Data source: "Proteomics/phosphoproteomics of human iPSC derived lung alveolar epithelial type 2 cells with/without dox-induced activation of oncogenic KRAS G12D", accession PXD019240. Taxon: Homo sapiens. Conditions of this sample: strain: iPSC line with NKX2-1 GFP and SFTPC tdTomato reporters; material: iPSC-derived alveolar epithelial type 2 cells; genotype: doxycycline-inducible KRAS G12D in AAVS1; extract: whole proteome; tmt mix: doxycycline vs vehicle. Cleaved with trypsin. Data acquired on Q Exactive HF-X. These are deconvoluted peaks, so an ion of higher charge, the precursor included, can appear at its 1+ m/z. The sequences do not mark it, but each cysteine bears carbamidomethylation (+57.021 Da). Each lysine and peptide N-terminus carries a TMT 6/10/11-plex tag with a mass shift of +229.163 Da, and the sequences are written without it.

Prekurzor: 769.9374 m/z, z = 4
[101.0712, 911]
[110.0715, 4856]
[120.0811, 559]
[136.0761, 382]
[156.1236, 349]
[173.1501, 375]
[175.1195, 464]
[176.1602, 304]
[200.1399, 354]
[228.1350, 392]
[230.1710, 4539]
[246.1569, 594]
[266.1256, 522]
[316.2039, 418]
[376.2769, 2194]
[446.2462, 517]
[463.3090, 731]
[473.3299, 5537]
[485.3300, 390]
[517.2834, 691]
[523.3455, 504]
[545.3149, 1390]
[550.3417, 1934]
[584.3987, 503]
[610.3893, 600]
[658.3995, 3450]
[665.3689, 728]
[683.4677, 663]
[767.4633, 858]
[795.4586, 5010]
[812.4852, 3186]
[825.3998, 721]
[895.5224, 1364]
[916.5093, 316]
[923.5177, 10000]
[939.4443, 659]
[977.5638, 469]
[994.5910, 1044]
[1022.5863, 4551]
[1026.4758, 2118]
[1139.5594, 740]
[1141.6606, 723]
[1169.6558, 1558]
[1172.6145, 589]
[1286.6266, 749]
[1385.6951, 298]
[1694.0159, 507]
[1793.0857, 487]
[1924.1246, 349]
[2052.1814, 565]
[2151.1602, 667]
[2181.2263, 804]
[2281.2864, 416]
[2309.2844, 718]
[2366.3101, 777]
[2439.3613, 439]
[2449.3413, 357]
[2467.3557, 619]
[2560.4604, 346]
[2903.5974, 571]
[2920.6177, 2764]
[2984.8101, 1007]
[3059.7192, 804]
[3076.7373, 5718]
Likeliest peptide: ATDKSFVEKVMQEQGTHPK
Est. probability: 99%
PTMs: only the fixed ones | Theoretical neutral mass: 3075.7198 Da | Precursor error: +0.2 ppm | Explained intensity: 36% | Source protein: Myosin-9 (MYH9, P35579) | Organism: Homo sapiens | Measured neutral mass: 3075.720 Da | Order not shown by the fragments: A1-D3, K4-K9
Peak identities:
| m/z | ion |
|---|---|
| 101.0712 | Imm-Q |
| 110.0715 | Imm-H |
| 120.0811 | Imm-F |
| 230.1710 | tag ion |
| 376.2769 | y1 |
| 473.3299 | y2 |
| 517.2834 | b3 |
| 610.3893 | y3 |
| 1694.0159 | b9 |
| 1793.0857 | b10 |
| 1924.1246 | b11 |
| 2052.1814 | b12 |
| 2181.2263 | b13 |
| 2281.2864 | a14 |
| 2309.2844 | b14 |
| 2366.3101 | b15 |
| 2439.3613 | a16 |
| 2449.3413 | b16-H2O |
| 2467.3557 | b16 |
| 2560.4604 | y16 |
| 3076.7373 | precursor |